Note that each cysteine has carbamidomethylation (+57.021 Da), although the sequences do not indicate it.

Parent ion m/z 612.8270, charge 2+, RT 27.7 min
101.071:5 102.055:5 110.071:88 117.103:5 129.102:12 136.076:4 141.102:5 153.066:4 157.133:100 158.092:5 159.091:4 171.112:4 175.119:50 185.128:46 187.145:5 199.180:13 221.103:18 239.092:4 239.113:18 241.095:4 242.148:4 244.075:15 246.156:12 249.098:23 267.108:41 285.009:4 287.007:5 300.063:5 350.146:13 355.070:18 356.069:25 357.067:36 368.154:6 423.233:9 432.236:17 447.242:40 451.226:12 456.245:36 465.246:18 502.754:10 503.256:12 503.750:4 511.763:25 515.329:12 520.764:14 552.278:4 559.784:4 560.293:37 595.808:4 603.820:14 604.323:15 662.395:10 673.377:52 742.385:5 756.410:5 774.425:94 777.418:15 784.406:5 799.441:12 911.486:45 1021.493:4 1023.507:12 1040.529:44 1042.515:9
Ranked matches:
#1 AIEHTLQWAR | 70%
#2 AIEHTIQWAR | 30%
I/L variants: identical fragment masses.
Annotated peaks, taking the likeliest candidate:
mz,ion
101.071,imm. Q
102.055,imm. E
110.071,imm. H
157.133,a2
158.092,y1-NH3
159.091,imm. W
175.119,y1
185.128,b2
221.103,int. HT-H2O
239.113,int. HT
242.148,int. LQ
246.156,y2
249.098,int. EH-H2O
267.108,int. EH
350.146,int. EHT-H2O
368.154,int. EHT
423.233,a4
432.236,y3
447.242,y7-H2O++
451.226,b4
456.245,y7++
511.763,y8-H2O++
520.764,y8++
552.278,b5
560.293,y4
603.820,parent-H2O++
604.323,parent-H2O++ M+1
673.377,y5
756.410,y6-H2O
774.425,y6
911.486,y7
1023.507,y8-NH3
1040.529,y8

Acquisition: The sample originates from Homo sapiens. Sample conditions: run type: fraction series; strain: HCCLM3; material: cells; health: hepatocellular carcinoma; method: Q Exactive, data-dependent LC-MS/MS. Fragmentation used: HCD.